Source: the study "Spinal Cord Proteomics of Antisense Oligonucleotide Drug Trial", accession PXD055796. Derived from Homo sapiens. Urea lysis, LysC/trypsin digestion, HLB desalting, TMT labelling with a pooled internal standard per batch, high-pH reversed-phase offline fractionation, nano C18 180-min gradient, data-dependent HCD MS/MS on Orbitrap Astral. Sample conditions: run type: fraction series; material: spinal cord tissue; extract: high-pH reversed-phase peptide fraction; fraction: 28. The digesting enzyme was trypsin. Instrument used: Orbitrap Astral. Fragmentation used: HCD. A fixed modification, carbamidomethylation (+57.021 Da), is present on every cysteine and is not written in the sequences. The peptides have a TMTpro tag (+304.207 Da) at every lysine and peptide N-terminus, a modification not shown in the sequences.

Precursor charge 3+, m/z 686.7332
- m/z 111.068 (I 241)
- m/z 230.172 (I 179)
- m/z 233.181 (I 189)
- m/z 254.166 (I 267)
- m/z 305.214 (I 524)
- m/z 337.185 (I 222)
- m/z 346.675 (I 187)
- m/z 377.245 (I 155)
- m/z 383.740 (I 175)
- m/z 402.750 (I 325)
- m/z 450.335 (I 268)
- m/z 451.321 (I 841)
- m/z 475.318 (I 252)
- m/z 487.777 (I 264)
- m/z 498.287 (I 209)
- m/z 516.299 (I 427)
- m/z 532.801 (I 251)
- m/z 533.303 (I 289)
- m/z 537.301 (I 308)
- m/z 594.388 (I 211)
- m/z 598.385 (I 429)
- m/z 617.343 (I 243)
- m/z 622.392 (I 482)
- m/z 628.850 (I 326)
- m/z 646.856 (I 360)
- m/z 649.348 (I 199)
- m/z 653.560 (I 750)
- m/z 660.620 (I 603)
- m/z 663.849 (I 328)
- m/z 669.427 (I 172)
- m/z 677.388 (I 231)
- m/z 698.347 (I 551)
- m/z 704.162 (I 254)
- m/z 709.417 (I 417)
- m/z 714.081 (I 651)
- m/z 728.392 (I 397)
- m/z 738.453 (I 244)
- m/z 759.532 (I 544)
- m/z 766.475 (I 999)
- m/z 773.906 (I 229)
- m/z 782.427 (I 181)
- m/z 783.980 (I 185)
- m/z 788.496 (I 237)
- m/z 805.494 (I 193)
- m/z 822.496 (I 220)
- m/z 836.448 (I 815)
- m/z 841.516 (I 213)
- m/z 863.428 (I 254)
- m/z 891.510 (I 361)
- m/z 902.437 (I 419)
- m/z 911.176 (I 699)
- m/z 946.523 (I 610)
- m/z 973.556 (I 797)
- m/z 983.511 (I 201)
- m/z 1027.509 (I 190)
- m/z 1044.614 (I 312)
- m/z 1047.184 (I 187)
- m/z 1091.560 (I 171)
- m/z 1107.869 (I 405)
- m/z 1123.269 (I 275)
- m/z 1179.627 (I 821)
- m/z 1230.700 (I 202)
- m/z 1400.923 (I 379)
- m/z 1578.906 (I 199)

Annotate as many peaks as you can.
305.214 (tag ion) | 383.740 (y(4)++) | 451.321 (y(1)) | 475.318 (b(2)) | 594.388 (a(3)) | 598.385 (y(2)) | 622.392 (b(3)) | 669.427 (y(3)) | 709.417 (b(4)) | 766.475 (y(4)) | 822.496 (b(5)) | 1179.627 (b(8))

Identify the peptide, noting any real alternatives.
GLFSLNQDIPAFK (near certain, 99%)

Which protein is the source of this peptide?
Exportin-1 (XPO1, O14980), residues 1000 to 1012.

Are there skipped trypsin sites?
No, none.

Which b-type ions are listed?
b2, b3, b4, b5 and b8.

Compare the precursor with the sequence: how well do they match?
Calculated m/z: 686.7342; error: -1.4 ppm.